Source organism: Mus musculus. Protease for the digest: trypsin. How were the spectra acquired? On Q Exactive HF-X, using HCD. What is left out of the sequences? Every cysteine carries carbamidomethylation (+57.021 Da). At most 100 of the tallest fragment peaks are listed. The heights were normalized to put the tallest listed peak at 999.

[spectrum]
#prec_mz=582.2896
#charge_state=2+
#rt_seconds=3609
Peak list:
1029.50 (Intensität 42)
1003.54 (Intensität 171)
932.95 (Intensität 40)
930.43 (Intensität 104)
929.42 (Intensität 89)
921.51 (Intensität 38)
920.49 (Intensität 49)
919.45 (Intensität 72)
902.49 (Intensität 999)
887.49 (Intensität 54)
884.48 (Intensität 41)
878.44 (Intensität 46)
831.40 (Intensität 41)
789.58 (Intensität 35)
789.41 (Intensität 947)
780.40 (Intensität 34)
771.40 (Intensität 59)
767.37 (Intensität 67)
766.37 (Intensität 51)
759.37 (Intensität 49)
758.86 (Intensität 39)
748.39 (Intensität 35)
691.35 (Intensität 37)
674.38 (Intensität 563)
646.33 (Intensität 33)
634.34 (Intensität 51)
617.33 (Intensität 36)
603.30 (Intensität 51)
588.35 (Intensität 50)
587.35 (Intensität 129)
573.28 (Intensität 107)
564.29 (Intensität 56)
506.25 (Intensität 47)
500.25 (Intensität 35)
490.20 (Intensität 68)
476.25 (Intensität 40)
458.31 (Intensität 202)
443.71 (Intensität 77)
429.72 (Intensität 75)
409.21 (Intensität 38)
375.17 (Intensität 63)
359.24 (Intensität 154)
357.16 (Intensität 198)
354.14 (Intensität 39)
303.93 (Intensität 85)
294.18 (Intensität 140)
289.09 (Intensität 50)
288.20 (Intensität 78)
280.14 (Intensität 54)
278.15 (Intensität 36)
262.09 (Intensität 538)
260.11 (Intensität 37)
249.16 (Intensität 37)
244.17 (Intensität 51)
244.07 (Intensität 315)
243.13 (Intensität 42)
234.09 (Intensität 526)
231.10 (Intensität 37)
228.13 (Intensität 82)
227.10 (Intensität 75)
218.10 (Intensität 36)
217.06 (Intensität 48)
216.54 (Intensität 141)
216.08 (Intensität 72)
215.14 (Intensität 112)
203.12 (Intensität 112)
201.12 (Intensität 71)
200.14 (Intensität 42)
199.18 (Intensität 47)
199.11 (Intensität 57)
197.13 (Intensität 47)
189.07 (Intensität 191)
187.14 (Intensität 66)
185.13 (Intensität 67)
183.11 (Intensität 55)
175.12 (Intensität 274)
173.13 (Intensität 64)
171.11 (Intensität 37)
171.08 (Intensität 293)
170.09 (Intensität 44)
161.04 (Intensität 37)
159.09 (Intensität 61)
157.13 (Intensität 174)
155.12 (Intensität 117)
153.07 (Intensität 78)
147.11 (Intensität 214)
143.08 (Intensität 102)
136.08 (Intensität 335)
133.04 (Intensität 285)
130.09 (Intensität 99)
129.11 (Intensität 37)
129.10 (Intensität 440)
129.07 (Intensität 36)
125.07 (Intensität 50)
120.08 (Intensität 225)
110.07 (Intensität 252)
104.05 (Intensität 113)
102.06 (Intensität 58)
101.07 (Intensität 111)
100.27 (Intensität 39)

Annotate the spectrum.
{"y1 +R": 175.12, "y2 +L": 288.20, "y3 +A": 359.24, "y4 +V": 458.31, "y5 +E": 587.35, "y5++": 294.18, "y6 +S": 674.38, "y7 +D": 789.41, "y8 +L": 902.49, "y9 +T": 1003.54, "b2 +CT": 262.09, "b3 +L": 375.17, "b4 +D": 490.20, "y7-H2O": 771.40, "y8-H2O": 884.48, "b2-H2O": 244.07, "b3-H2O": 357.16, "a1": 133.04, "a2": 234.09, "precursor-H2O++": 573.28, "int AL-CO": 157.13, "int VA": 171.11, "int AL": 185.13, "int TL-CO": 187.14, "int TL-H2O": 197.13, "int TL": 215.14, "immonium E": 102.06, "immonium R": 129.11}

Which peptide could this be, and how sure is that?
CTLDSEVALR
Match confidence: 99%
Alternative assignments: nothing close

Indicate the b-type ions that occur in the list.
b2, b3 and b4.

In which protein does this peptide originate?
Oxidoreductase NAD-binding domain-containing protein 1 (Oxnad1, Q8VE38), residues 144 to 153.